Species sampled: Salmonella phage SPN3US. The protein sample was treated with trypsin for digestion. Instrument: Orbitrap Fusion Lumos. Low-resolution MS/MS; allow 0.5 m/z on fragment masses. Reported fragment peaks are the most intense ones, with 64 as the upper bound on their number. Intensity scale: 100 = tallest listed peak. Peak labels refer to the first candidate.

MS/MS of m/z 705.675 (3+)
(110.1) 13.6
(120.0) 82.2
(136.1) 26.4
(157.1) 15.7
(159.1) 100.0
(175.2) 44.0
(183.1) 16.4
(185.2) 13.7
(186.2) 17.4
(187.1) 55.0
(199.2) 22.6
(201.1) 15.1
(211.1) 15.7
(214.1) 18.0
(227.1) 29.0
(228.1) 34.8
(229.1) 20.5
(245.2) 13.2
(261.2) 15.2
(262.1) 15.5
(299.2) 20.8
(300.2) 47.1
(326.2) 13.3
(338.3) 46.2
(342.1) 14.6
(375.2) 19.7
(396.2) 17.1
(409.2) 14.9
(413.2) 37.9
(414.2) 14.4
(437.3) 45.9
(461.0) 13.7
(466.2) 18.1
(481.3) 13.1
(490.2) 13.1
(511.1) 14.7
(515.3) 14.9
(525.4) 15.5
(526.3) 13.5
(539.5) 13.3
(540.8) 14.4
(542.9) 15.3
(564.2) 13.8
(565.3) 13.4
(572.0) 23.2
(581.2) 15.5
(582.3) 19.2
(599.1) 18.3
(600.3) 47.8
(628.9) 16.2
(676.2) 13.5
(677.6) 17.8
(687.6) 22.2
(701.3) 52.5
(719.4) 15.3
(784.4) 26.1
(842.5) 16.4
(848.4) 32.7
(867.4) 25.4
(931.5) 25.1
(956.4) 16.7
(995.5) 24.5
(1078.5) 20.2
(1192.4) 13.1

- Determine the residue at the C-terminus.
  R, arginine.

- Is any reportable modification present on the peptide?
  Yes, this peptide has oxidation on M11 and oxidation on M12.

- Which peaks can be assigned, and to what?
  - 120.0: Imm-F
- 136.1: Imm-Y
- 157.1: y1-H2O
- 159.1: a2
- 175.2: y1
- 187.1: b2
- 300.2: b3
- 338.3: y2
- 396.2: b4-H2O
- 437.3: y3
- 572.0: y8++
- 582.3: b6-NH3 or y4-H2O
- 600.3: y4
- 628.9: y9++
- 701.3: y5
- 842.5: y13-H2O++ or b8-NH3
- 848.4: y6
- 995.5: y7

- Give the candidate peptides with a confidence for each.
  - SVLNNALFNFM[Oxidation]M[Oxidation]TYVYR - 99%

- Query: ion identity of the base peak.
  What appears at m/z 159.1 is a2, namely the first 2 residues (SV), charge 1+, minus CO.